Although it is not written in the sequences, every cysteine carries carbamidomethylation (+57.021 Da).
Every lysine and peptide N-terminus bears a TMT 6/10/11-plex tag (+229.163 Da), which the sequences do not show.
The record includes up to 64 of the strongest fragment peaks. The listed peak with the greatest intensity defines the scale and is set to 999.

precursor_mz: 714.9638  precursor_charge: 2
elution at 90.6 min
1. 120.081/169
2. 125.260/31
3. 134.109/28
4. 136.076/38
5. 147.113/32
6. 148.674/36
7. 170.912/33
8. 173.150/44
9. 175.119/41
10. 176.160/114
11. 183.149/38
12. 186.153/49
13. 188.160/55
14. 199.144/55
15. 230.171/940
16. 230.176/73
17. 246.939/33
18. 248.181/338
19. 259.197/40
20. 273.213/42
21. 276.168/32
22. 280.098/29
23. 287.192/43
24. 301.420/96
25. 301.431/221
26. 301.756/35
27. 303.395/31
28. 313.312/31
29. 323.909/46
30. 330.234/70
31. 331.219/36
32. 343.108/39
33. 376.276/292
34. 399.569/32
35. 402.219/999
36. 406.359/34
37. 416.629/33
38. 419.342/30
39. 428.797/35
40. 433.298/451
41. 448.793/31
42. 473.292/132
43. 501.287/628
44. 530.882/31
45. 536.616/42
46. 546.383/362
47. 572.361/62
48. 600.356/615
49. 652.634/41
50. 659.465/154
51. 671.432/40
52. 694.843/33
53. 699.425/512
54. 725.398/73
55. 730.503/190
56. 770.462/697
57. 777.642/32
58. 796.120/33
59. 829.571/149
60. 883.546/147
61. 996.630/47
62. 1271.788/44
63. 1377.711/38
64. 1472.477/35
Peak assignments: 376.276 (y1 +K), 433.298 (y2 +G), 546.383 (y3 +L), 659.465 (y4 +I), 730.503 (y5 +A), 829.571 (y6 +V), 287.192 (b1 +G), 402.219 (b2 +D), 501.287 (b3 +V), 600.356 (b4 +V), 699.425 (b5 +V), 770.462 (b6 +A), 883.546 (b7 +I), 996.630 (b8 +L), 259.197 (a1), 473.292 (a3), 572.361 (a4), 671.432 (a5), 199.144 (internal VV), 230.171 (whole tag)
Potential peptides:
1. GDVVVAILGK - 0.99
Calculated monoisotopic mass: 1427.9117 Da | Backbone bonds with an ion: 9 of 9 | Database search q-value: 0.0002 | Protein's organism: Mus musculus | Precursor neutral mass: 1427.913 Da | Order taken from the database: none

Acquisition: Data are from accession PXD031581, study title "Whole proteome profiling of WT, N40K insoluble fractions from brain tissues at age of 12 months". The analysed material came from Mus musculus. Conditions of this sample: run type: fraction series; material: hippocampus; time: 12 months of age; extract: RIPA-insoluble fraction (8 M urea, 2% SDS); tmt mix: wild type and N40K transgenic; fraction: 35. Proteins were subjected to digestion with trypsin. Setup: Q Exactive HF, HCD.